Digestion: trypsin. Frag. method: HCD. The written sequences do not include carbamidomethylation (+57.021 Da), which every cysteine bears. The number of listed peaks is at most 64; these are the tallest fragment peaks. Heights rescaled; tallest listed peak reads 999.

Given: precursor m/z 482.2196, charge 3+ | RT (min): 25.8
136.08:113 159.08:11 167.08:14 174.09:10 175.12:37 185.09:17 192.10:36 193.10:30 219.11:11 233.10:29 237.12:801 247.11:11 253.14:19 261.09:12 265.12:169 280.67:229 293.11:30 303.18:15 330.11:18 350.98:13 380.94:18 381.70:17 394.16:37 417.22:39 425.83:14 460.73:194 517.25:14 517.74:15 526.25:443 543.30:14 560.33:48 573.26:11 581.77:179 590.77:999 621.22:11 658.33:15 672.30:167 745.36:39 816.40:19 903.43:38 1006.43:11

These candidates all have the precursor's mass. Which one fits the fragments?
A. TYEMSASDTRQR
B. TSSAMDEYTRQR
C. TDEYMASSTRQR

A fits best. Matches among the b and y ions: 12 for A, 5 for B and 5 for C.

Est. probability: 99%
Peak annotations: 590.77 (y10++), 237.12 (a2), 526.25 (y9++), 280.67 (y4++), 460.73 (y8++), 581.77 (y10-H2O++), 265.12 (b2), 672.30 (y11++), 136.08 (imm Y), 560.33 (y4), 417.22 (y7++), 745.36 (y6-NH3), 903.43 (y8-NH3), 175.12 (y1), 394.16 (b3), 293.11 (internal-YE), 233.10 (internal-EM-CO), 816.40 (y7-NH3), 381.70 (y6++), 517.74 (y9-NH3++), 303.18 (y2), 658.33 (y5-NH3), 517.25 (y9-H2O++), 543.30 (y4-NH3), 261.09 (internal-EM), 247.11 (b2-H2O), 159.08 (internal-SA)